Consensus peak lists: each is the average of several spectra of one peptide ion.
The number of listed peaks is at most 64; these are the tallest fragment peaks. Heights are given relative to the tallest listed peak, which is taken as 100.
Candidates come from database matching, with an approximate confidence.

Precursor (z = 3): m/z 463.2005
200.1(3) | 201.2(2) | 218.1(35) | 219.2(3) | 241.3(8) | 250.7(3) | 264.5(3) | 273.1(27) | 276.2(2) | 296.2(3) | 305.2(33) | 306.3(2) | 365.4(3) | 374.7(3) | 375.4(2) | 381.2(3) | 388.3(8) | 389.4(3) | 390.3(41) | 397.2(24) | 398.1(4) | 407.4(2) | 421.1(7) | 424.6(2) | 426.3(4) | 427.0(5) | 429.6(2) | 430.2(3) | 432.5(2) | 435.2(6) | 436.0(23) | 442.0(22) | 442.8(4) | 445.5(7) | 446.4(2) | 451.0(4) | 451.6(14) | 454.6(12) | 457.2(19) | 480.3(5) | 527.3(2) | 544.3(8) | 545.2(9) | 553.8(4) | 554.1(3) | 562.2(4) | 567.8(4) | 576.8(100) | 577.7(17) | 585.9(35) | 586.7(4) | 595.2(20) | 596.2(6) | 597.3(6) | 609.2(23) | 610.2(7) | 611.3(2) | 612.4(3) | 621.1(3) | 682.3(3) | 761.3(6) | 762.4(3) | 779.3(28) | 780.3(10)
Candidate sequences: {"M(ox)KGEM(ox)PSDFDAK": "99%"}
Chemical formula: C57H90N14O22S2
Intensity explained: 61%
Backbone bonds with an ion: 6 of 11
Source protein: Transketolase 1 (tktA, P27302)
Residues: 329-340
Order not fixed by the main ion series: M1-K2, G3-M5, F9-D10, A11-K12
Fragment matches: 218.1: y(2), 480.3: y(4), 595.2: y(5), 682.3: y(6), 779.3: y(7), 390.3: y(7)++, 276.2: b(2), 609.2: b(5), 397.2: b(7)++, 454.6: b(8)++, 585.9: b(10)++, 388.3: b(7)-H2O++, 576.8: b(10)-H2O++, 305.2: a(3) or b(5)++, 457.2: prec-H2O+++, 596.2: y(5) isotope, 610.2: b(5) isotope, 780.3: y(7) isotope

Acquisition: Sample source (organism): Escherichia coli. Fragmentation method: CID. Low-resolution MS/MS; allow 0.5 m/z on fragment masses.